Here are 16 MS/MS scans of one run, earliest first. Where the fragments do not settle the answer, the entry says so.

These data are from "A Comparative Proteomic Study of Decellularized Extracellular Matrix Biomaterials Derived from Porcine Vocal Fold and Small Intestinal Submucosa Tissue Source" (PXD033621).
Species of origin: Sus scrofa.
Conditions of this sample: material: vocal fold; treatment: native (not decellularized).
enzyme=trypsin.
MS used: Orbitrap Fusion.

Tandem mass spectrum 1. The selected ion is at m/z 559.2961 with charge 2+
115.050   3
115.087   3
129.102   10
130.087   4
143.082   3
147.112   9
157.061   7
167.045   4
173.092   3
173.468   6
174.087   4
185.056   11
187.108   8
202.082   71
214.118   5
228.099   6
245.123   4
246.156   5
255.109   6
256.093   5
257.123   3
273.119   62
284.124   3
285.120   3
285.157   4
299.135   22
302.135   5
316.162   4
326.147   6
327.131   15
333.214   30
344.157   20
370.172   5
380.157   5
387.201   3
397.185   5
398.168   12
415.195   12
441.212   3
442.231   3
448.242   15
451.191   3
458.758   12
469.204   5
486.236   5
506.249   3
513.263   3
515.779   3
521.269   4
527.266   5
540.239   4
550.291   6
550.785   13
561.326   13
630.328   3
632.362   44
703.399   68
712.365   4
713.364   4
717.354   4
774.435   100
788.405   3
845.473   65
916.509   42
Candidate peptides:
1. SNAAAAALDK[Carboxymethyl]K: 75%
Measured neutral mass: 1116.578 Da
Peak identities: internal-AA-CO at 115.09, y(1)-H2O at 129.10, y(1)-NH3 at 130.09, internal-AA at 143.08, y(1) at 147.11, a(2) at 174.09, b(2)-NH3 at 185.06, b(2) at 202.08, internal-AAA at 214.12, a(3) at 245.12, b(3)-H2O at 255.11, b(3)-NH3 at 256.09, internal-NAA at 257.12, b(3) at 273.12, internal-AAAA at 285.16, internal-DK[Carboxymethyl] at 302.14, a(4) at 316.16, b(4)-H2O at 326.15, b(4)-NH3 at 327.13, y(2) at 333.21, b(4) at 344.16, a(5) at 387.20, b(5)-H2O at 397.19, b(5)-NH3 at 398.17, b(5) at 415.20, y(3) at 448.24, y(9)++ at 458.76, b(6)-NH3 at 469.20, b(6) at 486.24, y(10)++ at 515.78, b(7)-NH3 at 540.24, prec-H2O++ at 550.29, prec-NH3++ at 550.79, y(4) at 561.33, y(5) at 632.36, y(6) at 703.40, y(7) at 774.44, y(8) at 845.47, y(9) at 916.51

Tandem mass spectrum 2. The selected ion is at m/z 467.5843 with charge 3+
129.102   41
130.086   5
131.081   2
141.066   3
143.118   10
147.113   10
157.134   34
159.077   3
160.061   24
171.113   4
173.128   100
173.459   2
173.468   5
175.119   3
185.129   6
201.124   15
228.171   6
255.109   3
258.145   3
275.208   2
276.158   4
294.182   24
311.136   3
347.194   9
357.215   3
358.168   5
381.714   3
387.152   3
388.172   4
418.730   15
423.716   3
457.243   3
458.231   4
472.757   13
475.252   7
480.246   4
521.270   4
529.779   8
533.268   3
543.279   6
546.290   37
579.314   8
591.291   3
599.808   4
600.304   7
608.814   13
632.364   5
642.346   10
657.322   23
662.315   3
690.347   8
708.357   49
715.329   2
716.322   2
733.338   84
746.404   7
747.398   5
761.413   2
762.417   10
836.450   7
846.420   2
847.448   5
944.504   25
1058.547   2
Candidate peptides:
1. ALGTNPTNAEVK[Carboxymethyl]K: 40%
Measured neutral mass: 1399.731 Da
Peak identities: y(1)-H2O at 129.10, y(1)-NH3 at 130.09, y(1) at 147.11, a(2) at 157.13, b(2) at 185.13, b(5) at 457.24, y(8)++ at 472.76, y(9)-NH3++ at 521.27, y(9)++ at 529.78, y(11)-H2O++ at 599.81, y(11)-NH3++ at 600.30, y(11)++ at 608.81, y(5) at 632.36, y(6) at 746.40, y(7) at 847.45, y(8) at 944.50, y(9) at 1058.55

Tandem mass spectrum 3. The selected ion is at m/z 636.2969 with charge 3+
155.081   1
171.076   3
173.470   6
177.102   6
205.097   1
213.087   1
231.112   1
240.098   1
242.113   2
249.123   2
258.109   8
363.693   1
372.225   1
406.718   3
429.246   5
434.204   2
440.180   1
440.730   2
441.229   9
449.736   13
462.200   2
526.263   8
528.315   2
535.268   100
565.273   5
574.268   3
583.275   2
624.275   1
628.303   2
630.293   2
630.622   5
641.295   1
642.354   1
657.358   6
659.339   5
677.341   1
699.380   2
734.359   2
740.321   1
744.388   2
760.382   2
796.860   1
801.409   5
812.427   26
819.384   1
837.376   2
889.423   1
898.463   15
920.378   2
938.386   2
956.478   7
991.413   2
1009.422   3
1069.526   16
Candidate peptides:
1. DGPP[Oxidation]GPP[Oxidation]GSSGAPGSP[Oxidation]GVSGPK: 35%
Measured neutral mass: 1905.869 Da
Peak identities: internal-P[Oxidation]GS-H2O at 240.10, a(3) at 242.11, internal-P[Oxidation]GS at 258.11, y(8)-H2O++ at 363.69, b(5) at 440.18, y(10)-H2O++ at 440.73, y(10)++ at 449.74, prec-H2O+++ at 630.29, prec-NH3+++ at 630.62, y(7) at 657.36, y(17)++ at 734.36, y(8) at 744.39, y(9) at 801.41, y(10) at 898.46, b(11)-H2O at 920.38, b(11) at 938.39, b(12)-H2O at 991.41, b(12) at 1009.42

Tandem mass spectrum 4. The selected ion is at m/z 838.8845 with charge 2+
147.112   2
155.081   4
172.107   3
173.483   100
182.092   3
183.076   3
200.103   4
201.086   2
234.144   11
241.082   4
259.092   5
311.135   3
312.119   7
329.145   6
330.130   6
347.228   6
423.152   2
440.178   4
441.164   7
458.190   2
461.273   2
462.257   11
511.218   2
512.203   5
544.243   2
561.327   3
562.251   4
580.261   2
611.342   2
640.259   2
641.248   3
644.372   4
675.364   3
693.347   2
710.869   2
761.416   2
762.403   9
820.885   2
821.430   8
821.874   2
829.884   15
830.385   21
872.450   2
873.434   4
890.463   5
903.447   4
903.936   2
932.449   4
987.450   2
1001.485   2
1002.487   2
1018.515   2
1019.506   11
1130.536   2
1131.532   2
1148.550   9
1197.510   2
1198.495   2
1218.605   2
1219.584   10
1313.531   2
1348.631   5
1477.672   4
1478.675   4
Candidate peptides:
1. QAEEAEEQSNVN[Deamidated]LSK: 98%
Modified residues: deamidation on N12 | Mass error: +0.5 ppm | Measured neutral mass: 1675.754 Da
Peak identities: y(1) at 147.11, a(2) at 172.11, b(2)-H2O at 182.09, b(2)-NH3 at 183.08, b(2) at 200.10, internal-AE at 201.09, y(2) at 234.14, internal-EE-H2O at 241.08, internal-EE at 259.09, b(3)-H2O at 311.14, b(3)-NH3 at 312.12, b(3) at 329.15, internal-AEE at 330.13, y(3) at 347.23, b(4)-H2O at 440.18, b(4)-NH3 at 441.16, b(4) at 458.19, y(4) at 462.26, b(5)-H2O at 511.22, b(5)-NH3 at 512.20, y(5) at 561.33, b(6)-H2O at 640.26, b(6)-NH3 at 641.25, y(6) at 675.36, y(7) at 762.40, prec-H2O++ at 829.88, prec-NH3++ at 830.39, y(8)-H2O at 872.45, y(8)-NH3 at 873.43, y(8) at 890.46, y(9)-H2O at 1001.49, y(9)-NH3 at 1002.49, y(9) at 1019.51, y(10)-H2O at 1130.54, y(10)-NH3 at 1131.53, y(10) at 1148.55, b(11)-H2O at 1197.51, b(11)-NH3 at 1198.50, y(11) at 1219.58, b(12)-NH3 at 1313.53, y(12) at 1348.63, y(13) at 1477.67, y(13) 13C at 1478.68

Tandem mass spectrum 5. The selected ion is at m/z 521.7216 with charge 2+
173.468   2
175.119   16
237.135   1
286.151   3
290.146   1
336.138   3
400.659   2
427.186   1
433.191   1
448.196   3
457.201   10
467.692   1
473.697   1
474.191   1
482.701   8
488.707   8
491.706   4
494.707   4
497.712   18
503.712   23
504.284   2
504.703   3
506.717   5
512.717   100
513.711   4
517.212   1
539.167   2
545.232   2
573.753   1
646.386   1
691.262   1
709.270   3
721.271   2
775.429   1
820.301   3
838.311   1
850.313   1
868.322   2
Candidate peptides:
1. ELEEISER with a calcium ion in place of two protons (+37.947 Da) (unlocalised): 45%
2. ELEELSER with a calcium ion in place of two protons (+37.947 Da); the site is not settled: 45%
These differ only by I and L, which have the same mass.
Measured neutral mass: 1041.429 Da
Peak identities, assuming the first: y(1) at 175.12, y(2)-H2O at 286.15, y(6)++ at 400.66, y(7)-H2O++ at 448.20, y(7)++ at 457.20, prec-H2O++ at 512.72, b(4) at 539.17, b(6)-H2O at 721.27, b(7)-H2O at 850.31, b(7) at 868.32

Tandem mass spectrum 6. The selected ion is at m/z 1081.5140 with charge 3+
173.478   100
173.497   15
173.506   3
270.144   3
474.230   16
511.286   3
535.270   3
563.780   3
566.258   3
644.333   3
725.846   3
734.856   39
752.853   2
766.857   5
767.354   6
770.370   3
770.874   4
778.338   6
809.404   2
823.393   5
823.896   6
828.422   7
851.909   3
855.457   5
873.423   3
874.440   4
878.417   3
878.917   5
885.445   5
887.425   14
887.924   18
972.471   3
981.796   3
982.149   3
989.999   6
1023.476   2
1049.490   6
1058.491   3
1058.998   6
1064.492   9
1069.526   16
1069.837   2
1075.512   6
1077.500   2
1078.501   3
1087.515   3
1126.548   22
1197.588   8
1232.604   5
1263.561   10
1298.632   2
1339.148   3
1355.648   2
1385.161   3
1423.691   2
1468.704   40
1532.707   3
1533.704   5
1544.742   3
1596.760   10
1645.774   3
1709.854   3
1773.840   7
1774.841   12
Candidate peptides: unassigned
Measured neutral mass: 3241.520 Da

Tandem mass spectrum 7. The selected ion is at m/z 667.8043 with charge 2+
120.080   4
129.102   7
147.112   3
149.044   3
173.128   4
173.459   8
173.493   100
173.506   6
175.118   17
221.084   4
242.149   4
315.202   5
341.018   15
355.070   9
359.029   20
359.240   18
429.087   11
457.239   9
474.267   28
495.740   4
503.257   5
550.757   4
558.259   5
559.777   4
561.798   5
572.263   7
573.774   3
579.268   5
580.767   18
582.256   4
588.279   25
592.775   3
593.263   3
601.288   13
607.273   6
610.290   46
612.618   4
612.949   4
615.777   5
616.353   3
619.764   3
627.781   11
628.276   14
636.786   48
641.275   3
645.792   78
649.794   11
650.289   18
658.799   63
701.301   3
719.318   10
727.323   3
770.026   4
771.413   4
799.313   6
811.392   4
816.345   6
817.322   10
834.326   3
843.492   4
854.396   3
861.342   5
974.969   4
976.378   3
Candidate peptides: no confident match
Measured neutral mass: 1333.594 Da

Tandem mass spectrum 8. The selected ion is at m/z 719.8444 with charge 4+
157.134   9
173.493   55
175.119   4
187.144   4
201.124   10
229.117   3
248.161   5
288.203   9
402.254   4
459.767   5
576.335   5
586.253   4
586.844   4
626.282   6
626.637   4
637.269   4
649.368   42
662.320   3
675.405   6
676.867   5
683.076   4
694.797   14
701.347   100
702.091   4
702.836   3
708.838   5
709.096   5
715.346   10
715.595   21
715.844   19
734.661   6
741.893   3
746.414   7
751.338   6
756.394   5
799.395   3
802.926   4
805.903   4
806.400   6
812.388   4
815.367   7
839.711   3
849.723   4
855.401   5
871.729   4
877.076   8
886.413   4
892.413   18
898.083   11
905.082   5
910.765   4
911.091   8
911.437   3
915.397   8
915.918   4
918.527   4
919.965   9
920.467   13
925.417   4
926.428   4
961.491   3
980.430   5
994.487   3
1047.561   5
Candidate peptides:
1. ALQEAHQQTLDDLQAEEDKVNTLTK, carrying a calcium ion in place of two protons (+37.947 Da) at an undetermined site: 90%
Measured neutral mass: 2875.348 Da
Peak identities: a(2) at 157.13, y(2) at 248.16, y(7)++ at 402.25, y(8)++ at 459.77, y(5) at 576.34, b(11)++ at 637.27, y(6) at 675.41, b(12)++ at 694.80, y(24)++++ at 702.09, prec-H2O++++ at 715.35, prec-NH3++++ at 715.60, prec-NH3++++ 13C at 715.84, b(19)+++ at 734.66, b(13)++ at 751.34, y(21)+++ at 812.39, b(14)++ at 815.37, y(22)+++ at 855.40, b(23)+++ at 877.08, y(23)+++ at 898.08, b(24)+++ at 910.77, b(16)++ at 915.40, y(8) at 918.53, y(16)-H2O++ at 926.43, y(9) at 1047.56

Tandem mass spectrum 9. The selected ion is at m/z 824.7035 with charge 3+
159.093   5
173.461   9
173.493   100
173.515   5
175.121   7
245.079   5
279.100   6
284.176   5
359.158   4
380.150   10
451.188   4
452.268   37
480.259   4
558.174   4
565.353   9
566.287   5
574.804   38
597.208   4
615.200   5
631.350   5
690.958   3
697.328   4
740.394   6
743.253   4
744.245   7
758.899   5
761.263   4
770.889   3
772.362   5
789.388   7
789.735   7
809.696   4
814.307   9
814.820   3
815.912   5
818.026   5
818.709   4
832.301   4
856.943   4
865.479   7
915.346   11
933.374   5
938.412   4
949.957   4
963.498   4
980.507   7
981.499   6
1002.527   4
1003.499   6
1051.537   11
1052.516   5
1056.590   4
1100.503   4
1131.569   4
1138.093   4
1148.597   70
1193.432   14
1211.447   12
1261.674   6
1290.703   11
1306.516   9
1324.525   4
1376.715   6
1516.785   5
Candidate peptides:
1. QSDEN[Deamidated]GEATYDLPADNWLPAHK: 99%
Modified residues: deamidation on N5 | Mass error: +0.4 ppm | Measured neutral mass: 2471.089 Da
Peak identities: imm(W) at 159.09, internal-DE at 245.08, internal-YD at 279.10, y(2) at 284.18, internal-GEAT at 359.16, internal-TYD at 380.15, internal-ATYD at 451.19, y(4) at 452.27, b(5)-NH3 at 558.17, y(5) at 565.35, y(10)-NH3++ at 566.29, y(10)++ at 574.80, b(6)-NH3 at 615.20, y(11)++ at 631.35, b(7)-H2O at 743.25, b(7)-NH3 at 744.25, b(7) at 761.26, prec-H2O+++ at 818.71, b(8) at 832.30, y(7) at 865.48, b(9)-H2O at 915.35, y(8) at 980.51, y(9) at 1051.54, y(10)-NH3 at 1131.57, y(10) at 1148.60, b(11)-H2O at 1193.43, b(11) at 1211.45, y(11) at 1261.67, b(12)-H2O at 1306.52, b(12) at 1324.53, y(12) at 1376.72

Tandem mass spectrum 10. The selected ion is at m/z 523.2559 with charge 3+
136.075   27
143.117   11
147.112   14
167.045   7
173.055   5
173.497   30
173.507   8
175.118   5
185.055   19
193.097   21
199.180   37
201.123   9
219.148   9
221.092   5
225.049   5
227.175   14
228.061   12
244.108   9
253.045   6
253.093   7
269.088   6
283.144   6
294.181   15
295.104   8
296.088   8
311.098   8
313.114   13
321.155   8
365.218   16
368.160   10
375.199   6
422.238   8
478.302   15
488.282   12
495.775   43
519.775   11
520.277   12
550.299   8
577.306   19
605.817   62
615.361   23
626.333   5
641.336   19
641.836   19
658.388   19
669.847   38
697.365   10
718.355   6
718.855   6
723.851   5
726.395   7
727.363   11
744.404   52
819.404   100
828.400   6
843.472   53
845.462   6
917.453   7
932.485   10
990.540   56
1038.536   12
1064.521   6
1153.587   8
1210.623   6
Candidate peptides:
1. NN[Deamidated]GAGYFVEHLAFK: 95%
Modified residues: deamidation on N2 | Mass error: -0.5 ppm | From protein: Cytochrome b-c1 complex subunit 1, mitochondrial (UQCRC1, A0A4X1T0P2) | Position in protein: 94-107 | Measured neutral mass: 1566.746 Da
Peak identities: imm(Y) at 136.08, y(1) at 147.11, internal-N[Deamidated]G at 173.06, internal-GY-CO at 193.10, internal-GY at 221.09, b(3)-H2O at 269.09, y(2) at 294.18, y(3) at 365.22, internal-GYF at 368.16, y(7)++ at 422.24, y(4) at 478.30, y(8)++ at 495.78, y(9)++ at 577.31, y(10)++ at 605.82, y(5) at 615.36, y(11)++ at 641.34, y(11)++ 13C at 641.84, y(12)++ at 669.85, y(13)-H2O++ at 718.36, y(13)-H2O++ 13C at 718.86, y(6)-H2O at 726.40, y(13)++ at 727.36, y(6) at 744.40, y(7) at 843.47, y(8) at 990.54, y(10) at 1210.62

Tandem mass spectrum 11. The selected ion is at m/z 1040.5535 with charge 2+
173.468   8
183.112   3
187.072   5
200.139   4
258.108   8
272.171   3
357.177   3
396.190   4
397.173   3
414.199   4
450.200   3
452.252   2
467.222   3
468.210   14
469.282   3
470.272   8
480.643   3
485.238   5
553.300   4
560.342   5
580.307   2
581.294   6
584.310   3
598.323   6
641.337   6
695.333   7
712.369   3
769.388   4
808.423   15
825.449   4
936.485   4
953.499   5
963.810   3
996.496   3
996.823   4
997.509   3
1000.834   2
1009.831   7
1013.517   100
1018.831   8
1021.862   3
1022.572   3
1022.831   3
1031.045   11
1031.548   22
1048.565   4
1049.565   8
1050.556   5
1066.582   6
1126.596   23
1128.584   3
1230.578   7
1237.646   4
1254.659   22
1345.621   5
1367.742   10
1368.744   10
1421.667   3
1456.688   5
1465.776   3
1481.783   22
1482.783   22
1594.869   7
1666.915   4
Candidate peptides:
1. QVGEAINLQIPFQGNPTPR via the M+1 peak: 99%
Modified residues: none | Measured neutral mass: 2079.092 Da (M+1 peak)
Peak identities: internal-GE at 187.07, a(2) at 200.14, internal-GEA at 258.11, y(2) at 272.17, internal-VGEA at 357.18, b(4)-H2O at 396.19, b(4)-NH3 at 397.17, b(4) at 414.20, b(5)-H2O at 467.22, b(5)-NH3 at 468.21, y(4) at 470.27, b(5) at 485.24, b(6)-H2O at 580.31, b(6)-NH3 at 581.29, y(5) at 584.31, b(6) at 598.32, y(6) at 641.34, b(7)-NH3 at 695.33, b(7) at 712.37, y(7) at 769.39, b(8)-NH3 at 808.42, b(8) at 825.45, b(9)-NH3 at 936.49, b(9) at 953.50, y(9)-NH3 at 996.50, y(9) at 1013.52, prec-H2O++ at 1031.05, prec-NH3++ at 1031.55, b(10)-H2O at 1048.57, b(10)-NH3 at 1049.57, b(10) at 1066.58, y(10) at 1126.60, y(11)-NH3 at 1237.65, y(11) at 1254.66, y(12) at 1367.74, y(12) 13C at 1368.74, y(13) at 1481.78, y(13) 13C at 1482.78, y(14) at 1594.87

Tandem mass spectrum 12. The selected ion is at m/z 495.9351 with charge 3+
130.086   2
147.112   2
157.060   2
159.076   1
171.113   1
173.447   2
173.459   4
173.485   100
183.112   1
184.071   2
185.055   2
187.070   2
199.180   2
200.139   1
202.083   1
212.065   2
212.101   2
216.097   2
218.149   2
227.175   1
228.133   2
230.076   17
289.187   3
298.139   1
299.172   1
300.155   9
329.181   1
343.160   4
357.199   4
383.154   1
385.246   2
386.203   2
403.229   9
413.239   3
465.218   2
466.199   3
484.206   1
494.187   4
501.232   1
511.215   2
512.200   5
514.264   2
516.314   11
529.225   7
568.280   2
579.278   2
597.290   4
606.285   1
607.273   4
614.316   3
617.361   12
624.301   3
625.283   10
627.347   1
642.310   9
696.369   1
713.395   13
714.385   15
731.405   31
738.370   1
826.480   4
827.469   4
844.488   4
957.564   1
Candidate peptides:
1. NN[Deamidated]LGELINTLNAAK: 85%
2. N[Deamidated]NLGELINTLNAAK: 15%
Same sequence; the site is what is uncertain.
Modified residues: deamidation on N2 | Mass error: -0.0 ppm | Measured neutral mass: 1484.783 Da
Peak identities, assuming the first: y(1)-NH3 at 130.09, y(1) at 147.11, internal-GE-CO at 159.08, internal-LG at 171.11, internal-GE at 187.07, internal-LI-CO at 199.18, y(2)-H2O at 200.14, a(2) at 202.08, b(2)-H2O at 212.07, internal-NT at 216.10, y(2) at 218.15, internal-LI at 227.18, internal-IN at 228.13, b(2) at 230.08, y(3) at 289.19, internal-LNA at 299.17, internal-LGE at 300.16, internal-INT at 329.18, b(3) at 343.16, y(7)-H2O++ at 357.20, b(4)-NH3 at 383.15, y(4)-NH3 at 386.20, y(4) at 403.23, internal-LGEL at 413.24, a(5) at 501.23, b(5)-H2O at 511.22, b(5)-NH3 at 512.20, y(5) at 516.31, b(5) at 529.23, a(6) at 614.32, y(6) at 617.36, b(6)-H2O at 624.30, b(6)-NH3 at 625.28, b(6) at 642.31, y(7)-H2O at 713.40, y(7)-NH3 at 714.39, y(7) at 731.41, b(7)-NH3 at 738.37, y(8)-H2O at 826.48, y(8)-NH3 at 827.47, y(8) at 844.49, y(9) at 957.56

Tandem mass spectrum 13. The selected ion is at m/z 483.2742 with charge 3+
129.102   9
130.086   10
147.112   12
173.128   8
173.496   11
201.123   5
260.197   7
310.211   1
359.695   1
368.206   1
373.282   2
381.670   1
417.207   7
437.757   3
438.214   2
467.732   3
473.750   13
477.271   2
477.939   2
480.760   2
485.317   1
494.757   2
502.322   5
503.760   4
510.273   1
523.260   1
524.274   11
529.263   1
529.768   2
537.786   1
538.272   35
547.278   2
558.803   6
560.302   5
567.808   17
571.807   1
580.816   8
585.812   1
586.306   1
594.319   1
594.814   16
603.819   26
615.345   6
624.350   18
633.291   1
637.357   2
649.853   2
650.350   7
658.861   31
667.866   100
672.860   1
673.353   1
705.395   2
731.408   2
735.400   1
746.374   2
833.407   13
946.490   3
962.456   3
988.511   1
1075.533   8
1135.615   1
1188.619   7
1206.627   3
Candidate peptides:
1. ISLPVIGLDEILK and a calcium ion in place of two protons (+37.947 Da), position not fixed by the fragments: 90%
Measured neutral mass: 1446.801 Da
Peak identities: y(1)-H2O at 129.10, y(1)-NH3 at 130.09, y(1) at 147.11, a(2) at 173.13, b(2) at 201.12, y(2) at 260.20, internal-LPV at 310.21, y(3) at 373.28, prec-H2O+++ at 477.27, y(4) at 502.32, y(9)-H2O++ at 510.27, y(10)-H2O++ at 558.80, y(10)++ at 567.81, y(11)-H2O++ at 615.35, y(11)++ at 624.35, internal-PVIGLD[Cation:Ca] at 633.29, y(12)-H2O++ at 658.86, y(12)++ at 667.87, b(9) at 946.49, b(10) at 1075.53, b(11) at 1188.62

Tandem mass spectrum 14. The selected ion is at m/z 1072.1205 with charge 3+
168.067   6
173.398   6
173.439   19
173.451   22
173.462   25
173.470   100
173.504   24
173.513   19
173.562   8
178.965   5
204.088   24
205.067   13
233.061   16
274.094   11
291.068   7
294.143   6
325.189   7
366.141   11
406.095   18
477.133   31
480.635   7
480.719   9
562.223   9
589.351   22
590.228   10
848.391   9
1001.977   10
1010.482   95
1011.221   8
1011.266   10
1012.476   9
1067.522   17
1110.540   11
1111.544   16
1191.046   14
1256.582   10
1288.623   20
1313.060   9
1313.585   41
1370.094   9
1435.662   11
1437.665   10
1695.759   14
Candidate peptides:
1. AC[Carboxymethyl]EDIDEC[Carboxymethyl]SLPNIC[Carboxymethyl]VFGTC[Carboxymethyl]HNLP[Oxidation]GLFR: 25%
2. AC[Carboxymethyl]EDIDEC[Carboxymethyl]SLPNIC[Carboxymethyl]VFGTC[Carboxymethyl]H[Oxidation]NLPGLFR: 15%
Same sequence; the site is what is uncertain.
Measured neutral mass: 3213.340 Da
Peak identities, assuming the first: a(2) at 205.07, b(2) at 233.06, internal-LPN at 325.19, internal-C[Carboxymethyl]ED at 406.10, b(4) at 477.13, y(14)++ at 848.39, y(17)-NH3++ at 1001.98, y(17)++ at 1010.48, y(19)++ at 1110.54, y(20)++ at 1191.05, y(11) at 1288.62, y(14) at 1695.76

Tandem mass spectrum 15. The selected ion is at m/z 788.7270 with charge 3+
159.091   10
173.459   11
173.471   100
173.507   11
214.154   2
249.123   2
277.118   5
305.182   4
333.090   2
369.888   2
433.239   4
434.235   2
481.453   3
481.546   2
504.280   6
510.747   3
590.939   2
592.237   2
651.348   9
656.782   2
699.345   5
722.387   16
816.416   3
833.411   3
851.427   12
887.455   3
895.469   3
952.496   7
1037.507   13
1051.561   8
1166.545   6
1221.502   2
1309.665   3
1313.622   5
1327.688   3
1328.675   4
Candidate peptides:
1. QIVWN[Deamidated]GPVGVFEWEAFAQGTK: 90%
2. Q[Deamidated]IVWNGPVGVFEWEAFAQGTK: 10%
Same sequence; the site is what is uncertain.
Modified residues: deamidation on N5 | Mass error: +0.2 ppm | Measured neutral mass: 2363.159 Da
Peak identities, assuming the first: imm(W) at 159.09, a(2) at 214.15, internal-FE-CO at 249.12, internal-FE at 277.12, y(3) at 305.18, y(4) at 433.24, y(5) at 504.28, y(9)-NH3++ at 510.75, internal-FEWE at 592.24, y(6) at 651.35, b(6) at 699.35, y(7) at 722.39, y(15)++ at 833.41, y(8) at 851.43, b(8) at 895.47, b(9) at 952.50, y(9) at 1037.51, b(10) at 1051.56, y(10) at 1166.55, b(12)-H2O at 1309.67, y(11) at 1313.62, b(12) at 1327.69

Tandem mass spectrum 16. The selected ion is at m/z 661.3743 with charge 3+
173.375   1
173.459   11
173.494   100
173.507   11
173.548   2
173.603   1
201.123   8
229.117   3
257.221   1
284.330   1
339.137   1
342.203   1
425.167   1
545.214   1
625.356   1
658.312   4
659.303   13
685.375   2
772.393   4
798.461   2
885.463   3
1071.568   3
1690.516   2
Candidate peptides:
1. DIITEILISVLLPNEN[Deamidated]GK: 75%
2. DIITEILISVLLPN[Deamidated]ENGK: 15%
Same sequence; the site is what is uncertain.
From protein: BPI fold containing family B member 1 (BPIFB1, A0A4X1T1S8) | Position in protein: 419-436 | Measured neutral mass: 1981.101 Da
Peak identities, assuming the first: a(2) at 201.12, b(2) at 229.12, b(3) at 342.20, y(5)-NH3 at 545.21, y(6) at 659.30, b(6) at 685.38, y(7) at 772.39, b(7) at 798.46, y(8) at 885.46, y(10) at 1071.57